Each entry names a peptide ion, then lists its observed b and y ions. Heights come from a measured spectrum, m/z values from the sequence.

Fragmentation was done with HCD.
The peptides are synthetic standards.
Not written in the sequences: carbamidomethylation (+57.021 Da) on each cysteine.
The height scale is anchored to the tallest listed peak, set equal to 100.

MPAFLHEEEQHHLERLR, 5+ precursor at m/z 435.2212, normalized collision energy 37
175.1190, 77 (y1)
222.6557, 9 (y3++)
275.1681, 10 (y6+++)
288.2030, 19 (y2)
343.7190, 26 (y5++)
412.2485, 72 (y6++)
444.3041, 18 (y3)
480.7780, 25 (y7++)
538.2695, 87 (y12+++)
544.8073, 16 (y8++)
573.3467, 7 (y4)
609.3286, 33 (y9++)
673.8499, 67 (y10++)
686.4308, 19 (y5)
738.3711, 100 (y11++)
806.9006, 50 (y12++)
823.4897, 7 (y6)

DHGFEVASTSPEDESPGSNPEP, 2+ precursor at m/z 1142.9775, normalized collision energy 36
116.0706, 30 (y1)
245.1132, 8 (y2)
253.0931, 63 (b2)
310.1146, 56 (b3)
342.1660, 73 (y3)
457.1830, 36 (b4)
586.2256, 100 (b5)
685.2940, 77 (b6)
697.3151, 47 (y7)
756.3311, 59 (b7)
843.3632, 17 (b8)
1031.4429, 11 (b10)

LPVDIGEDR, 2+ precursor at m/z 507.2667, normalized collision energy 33
175.1190, 27 (y1)
211.1441, 33 (b2)
290.1459, 5 (y2)
310.2125, 4 (b3)
419.1885, 5 (y3)
425.2395, 13 (b4)
450.7247, 100 (y8++)
476.2100, 31 (y4)
589.2940, 35 (y5)
704.3210, 69 (y6)
803.3893, 50 (y7)
900.4421, 19 (y8)

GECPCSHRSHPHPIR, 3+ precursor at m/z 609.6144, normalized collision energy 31
175.1190, 8 (y1)
187.0713, 8 (b2)
310.1874, 11 (y5++)
347.1020, 10 (b3)
385.2558, 8 (y3)
500.2834, 4 (y8++)
604.7379, 6 (b10++)
612.3289, 5 (y10++)
619.3674, 16 (y5)
692.3442, 7 (y11++)
740.8705, 100 (y12++)
820.8859, 29 (y13++)
826.8621, 5 (b14++)
1208.4684, 6 (b10)

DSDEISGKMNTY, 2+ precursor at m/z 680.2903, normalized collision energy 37
182.0812, 100 (y1)
203.0663, 61 (b2)
283.1288, 27 (y2)
318.0932, 98 (b3)
447.1358, 53 (b4)
713.3287, 14 (y6)
800.3607, 47 (y7)

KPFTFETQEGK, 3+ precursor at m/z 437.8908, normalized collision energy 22
147.1128, 4 (y1)
204.1343, 20 (y2)
226.1550, 14 (b2)
231.1214, 3 (y4++)
237.6392, 1 (b4++)
281.6452, 20 (y5++)
311.1734, 1 (b5++)
333.1768, 22 (y3)
346.1665, 8 (y6++)
373.2234, 10 (b3)
375.6947, 7 (b6++)
419.7007, 5 (y7++)
426.2185, 57 (b7++)
461.2354, 29 (y4)
474.2711, 69 (b4)
554.7691, 1 (b9++)
562.2831, 100 (y5)
583.2798, 16 (b10++)
621.3395, 67 (b5)
691.3257, 39 (y6)
750.3821, 31 (b6)
838.3941, 2 (y7)
851.4298, 4 (b7)